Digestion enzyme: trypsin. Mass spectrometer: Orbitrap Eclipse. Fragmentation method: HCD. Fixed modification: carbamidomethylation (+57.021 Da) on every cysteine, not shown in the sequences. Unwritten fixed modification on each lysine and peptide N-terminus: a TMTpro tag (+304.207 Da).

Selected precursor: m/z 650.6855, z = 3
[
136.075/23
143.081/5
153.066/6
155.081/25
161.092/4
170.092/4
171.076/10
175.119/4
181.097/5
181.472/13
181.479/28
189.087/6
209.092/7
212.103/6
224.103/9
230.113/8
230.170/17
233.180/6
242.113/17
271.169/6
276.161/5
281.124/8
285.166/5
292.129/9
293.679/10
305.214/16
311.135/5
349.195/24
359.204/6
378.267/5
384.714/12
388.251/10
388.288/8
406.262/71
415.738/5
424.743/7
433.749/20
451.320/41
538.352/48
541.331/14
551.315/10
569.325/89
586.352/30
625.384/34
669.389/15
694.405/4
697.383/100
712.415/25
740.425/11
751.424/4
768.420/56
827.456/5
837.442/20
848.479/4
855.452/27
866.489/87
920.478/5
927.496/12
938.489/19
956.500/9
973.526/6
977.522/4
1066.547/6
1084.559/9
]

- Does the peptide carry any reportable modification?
  No reportable modification.

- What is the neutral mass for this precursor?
  (m/z − 1.00728) × 3 = 1949.035 Da.

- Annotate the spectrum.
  [(451.320, "y(1)"), (538.352, "y(2)"), (625.384, "y(3)"), (712.415, "y(4)"), (866.489, "y(6)"), (433.749, "y(6)²⁺"), (406.262, "b(1)"), (569.325, "b(2)"), (697.383, "b(3)"), (768.420, "b(4)"), (855.452, "b(5)"), (956.500, "b(6)"), (1084.559, "b(7)"), (694.405, "y(4)-H2O"), (751.424, "y(5)-H2O"), (848.479, "y(6)-H2O"), (424.743, "y(6)-H2O²⁺"), (977.522, "y(7)-NH3"), (551.315, "b(2)-H2O"), (837.442, "b(5)-H2O"), (938.489, "b(6)-H2O"), (1066.547, "b(7)-H2O"), (378.267, "a(1)"), (541.331, "a(2)"), (669.389, "a(3)"), (740.425, "a(4)"), (827.456, "a(5)"), (155.081, "int(PG)"), (161.092, "int(ST-CO)"), (171.076, "int(ST-H2O)"), (189.087, "int(ST)"), (212.103, "int(TQ-H2O)"), (224.103, "int(PGS-H2O)"), (230.113, "int(TQ)"), (242.113, "int(PGS)"), (292.129, "int(YQ)"), (136.075, "Y immonium"), (305.214, "intact tag")]

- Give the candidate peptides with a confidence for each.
  TYQASTQPGSSSK [secure, 99%]